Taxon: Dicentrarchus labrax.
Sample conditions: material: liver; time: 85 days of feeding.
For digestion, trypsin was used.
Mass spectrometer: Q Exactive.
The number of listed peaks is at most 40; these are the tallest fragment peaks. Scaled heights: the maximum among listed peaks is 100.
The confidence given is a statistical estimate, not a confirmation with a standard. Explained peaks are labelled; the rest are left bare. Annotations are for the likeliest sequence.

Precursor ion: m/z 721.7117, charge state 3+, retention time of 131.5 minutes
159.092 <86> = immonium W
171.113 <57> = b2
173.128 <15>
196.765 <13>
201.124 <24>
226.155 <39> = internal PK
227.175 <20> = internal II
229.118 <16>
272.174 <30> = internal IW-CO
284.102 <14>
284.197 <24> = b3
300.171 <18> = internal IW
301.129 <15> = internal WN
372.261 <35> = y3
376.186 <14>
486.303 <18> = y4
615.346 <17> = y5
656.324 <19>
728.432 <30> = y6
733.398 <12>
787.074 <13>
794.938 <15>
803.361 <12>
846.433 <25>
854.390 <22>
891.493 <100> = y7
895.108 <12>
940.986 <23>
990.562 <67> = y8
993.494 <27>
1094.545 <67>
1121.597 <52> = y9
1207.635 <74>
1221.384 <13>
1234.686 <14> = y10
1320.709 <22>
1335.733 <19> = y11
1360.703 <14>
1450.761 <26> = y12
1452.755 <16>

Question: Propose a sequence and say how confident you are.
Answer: GIIWNEDTLMVYLENPKK (99%)
Probably mixed in: GILSGTSDLLLTFDEAEVRK [z=3] - y7 846.43, y8 993.49, y9 1094.55, y10 1207.64, y11 1320.71